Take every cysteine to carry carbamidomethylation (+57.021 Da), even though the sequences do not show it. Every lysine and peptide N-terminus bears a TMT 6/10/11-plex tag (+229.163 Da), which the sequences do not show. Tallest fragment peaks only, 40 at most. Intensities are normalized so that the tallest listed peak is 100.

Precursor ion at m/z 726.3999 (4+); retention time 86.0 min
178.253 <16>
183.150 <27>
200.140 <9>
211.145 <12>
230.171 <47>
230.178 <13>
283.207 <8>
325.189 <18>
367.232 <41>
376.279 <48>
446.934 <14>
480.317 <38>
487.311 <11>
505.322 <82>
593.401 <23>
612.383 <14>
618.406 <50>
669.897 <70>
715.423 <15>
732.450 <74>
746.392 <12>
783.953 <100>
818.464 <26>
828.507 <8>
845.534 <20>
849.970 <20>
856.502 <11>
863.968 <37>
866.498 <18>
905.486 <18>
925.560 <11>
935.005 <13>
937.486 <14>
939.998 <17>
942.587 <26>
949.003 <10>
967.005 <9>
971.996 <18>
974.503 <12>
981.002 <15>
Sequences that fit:
  HLISADKDIDCM(+15.99)SPLNLEK (confidence 99%)
PTMs: oxidation on M12 | Chemical formula: C117[13C]12H215N28[15N]3O39S2 | Calculated mass: 2901.5549 Da | Matched intensity: 81% | Backbone bonds with an ion: 15 of 18 | From protein: Bifunctional protein FolD 1 (folD1, Q24ZZ6) | Position in protein: 110-128 | Protein's organism: Desulfitobacterium hafniense | Measured neutral mass: 2901.570 Da
Peaks accounted for:
  183.150 internal PL-CO
  211.145 internal PL
  230.171 whole tag
  325.189 internal PLN
  367.232 b1
  376.279 y1
  446.934 b8+++
  480.317 b2
  487.311 y2-H2O
  505.322 y2
  593.401 b3
  612.383 b7++
  618.406 y3
  669.897 b8++
  715.423 y4-NH3
  732.450 y4
  783.953 b10++
  828.507 y5-NH3
  845.534 y5
  863.968 b11++
  866.498 b6
  925.560 y6-NH3
  937.486 b12++
  942.587 y6
  971.996 b13-H2O++
  981.002 b13++

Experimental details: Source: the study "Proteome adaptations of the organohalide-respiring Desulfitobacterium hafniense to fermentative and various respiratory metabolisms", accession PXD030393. Species of origin: Desulfitobacterium hafniense DCB-2. Sample details: strain: DCB-2; material: cells; extract: OFF-Gel peptide fraction; fraction: 03. The proteins were cleaved with trypsin. Mass spectrometer Orbitrap Fusion Lumos, fragmentation HCD.